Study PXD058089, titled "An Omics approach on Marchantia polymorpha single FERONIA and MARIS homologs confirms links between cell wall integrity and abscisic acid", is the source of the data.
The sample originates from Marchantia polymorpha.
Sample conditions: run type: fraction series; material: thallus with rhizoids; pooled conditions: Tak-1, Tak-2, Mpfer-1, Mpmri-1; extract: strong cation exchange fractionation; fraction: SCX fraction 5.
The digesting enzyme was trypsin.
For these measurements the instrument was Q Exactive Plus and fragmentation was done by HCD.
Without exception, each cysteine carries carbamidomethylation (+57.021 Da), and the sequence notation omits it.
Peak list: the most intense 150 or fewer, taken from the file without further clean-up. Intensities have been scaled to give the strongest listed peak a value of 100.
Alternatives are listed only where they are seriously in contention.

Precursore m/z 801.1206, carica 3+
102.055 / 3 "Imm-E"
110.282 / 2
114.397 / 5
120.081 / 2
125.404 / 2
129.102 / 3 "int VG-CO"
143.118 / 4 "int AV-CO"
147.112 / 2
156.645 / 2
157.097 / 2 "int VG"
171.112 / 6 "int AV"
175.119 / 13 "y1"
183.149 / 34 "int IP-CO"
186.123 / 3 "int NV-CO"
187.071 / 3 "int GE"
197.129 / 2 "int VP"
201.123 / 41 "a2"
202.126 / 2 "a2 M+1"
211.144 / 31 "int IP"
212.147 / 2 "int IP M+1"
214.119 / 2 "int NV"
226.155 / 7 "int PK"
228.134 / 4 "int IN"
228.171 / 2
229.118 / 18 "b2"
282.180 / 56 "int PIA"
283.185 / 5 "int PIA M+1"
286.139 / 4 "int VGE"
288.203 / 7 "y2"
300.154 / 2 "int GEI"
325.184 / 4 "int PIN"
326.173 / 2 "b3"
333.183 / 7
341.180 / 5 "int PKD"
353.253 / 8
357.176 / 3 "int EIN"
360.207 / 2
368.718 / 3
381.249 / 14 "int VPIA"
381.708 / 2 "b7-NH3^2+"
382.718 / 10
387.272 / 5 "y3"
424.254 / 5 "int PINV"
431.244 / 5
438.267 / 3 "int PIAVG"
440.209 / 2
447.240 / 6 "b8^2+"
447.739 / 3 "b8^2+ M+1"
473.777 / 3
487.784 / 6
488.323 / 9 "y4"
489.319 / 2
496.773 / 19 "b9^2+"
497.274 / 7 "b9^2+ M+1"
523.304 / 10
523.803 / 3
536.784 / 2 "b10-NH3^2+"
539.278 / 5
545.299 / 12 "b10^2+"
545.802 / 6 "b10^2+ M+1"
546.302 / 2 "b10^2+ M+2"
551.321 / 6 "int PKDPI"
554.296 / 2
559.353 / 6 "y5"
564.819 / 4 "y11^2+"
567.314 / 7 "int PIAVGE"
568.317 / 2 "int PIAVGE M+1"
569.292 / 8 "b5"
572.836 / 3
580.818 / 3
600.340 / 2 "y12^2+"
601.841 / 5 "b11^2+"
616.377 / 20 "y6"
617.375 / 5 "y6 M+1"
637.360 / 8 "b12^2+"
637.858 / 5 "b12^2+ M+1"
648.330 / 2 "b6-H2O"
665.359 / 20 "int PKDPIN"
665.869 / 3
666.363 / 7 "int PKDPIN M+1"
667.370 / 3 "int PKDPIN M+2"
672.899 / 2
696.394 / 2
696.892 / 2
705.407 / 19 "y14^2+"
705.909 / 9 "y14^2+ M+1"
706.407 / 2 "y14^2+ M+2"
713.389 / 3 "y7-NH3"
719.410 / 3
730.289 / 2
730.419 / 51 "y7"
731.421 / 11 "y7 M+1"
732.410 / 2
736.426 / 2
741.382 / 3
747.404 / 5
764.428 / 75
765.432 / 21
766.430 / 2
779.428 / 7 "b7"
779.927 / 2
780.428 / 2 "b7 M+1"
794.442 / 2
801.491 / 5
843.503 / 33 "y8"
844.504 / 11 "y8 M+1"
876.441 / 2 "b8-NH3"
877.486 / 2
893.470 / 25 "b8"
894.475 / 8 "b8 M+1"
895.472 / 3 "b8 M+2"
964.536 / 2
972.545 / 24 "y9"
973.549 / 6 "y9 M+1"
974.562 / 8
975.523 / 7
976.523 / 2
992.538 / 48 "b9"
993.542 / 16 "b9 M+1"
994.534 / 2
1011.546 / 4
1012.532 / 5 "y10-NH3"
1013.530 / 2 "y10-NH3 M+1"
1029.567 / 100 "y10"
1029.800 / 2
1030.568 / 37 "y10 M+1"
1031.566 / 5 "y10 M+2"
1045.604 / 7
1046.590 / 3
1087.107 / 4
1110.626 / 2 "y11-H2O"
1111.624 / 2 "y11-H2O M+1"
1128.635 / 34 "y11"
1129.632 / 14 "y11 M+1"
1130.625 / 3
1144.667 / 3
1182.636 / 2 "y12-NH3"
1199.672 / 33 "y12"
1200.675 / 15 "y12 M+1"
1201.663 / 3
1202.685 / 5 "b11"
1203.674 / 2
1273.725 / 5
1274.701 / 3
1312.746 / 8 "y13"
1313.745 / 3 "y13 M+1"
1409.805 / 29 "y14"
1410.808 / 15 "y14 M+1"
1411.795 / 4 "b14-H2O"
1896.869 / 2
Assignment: DIPKDPINVPIAVGEINGATVLR
Reliability: almost certain
Other contenders: -
Calculated mass: 2400.3377 Da
Mass error: +1.0 ppm
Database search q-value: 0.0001
Neutral mass: 2400.340 Da
Stretches of unproven order: D1-I2, K4-D5, P6-I7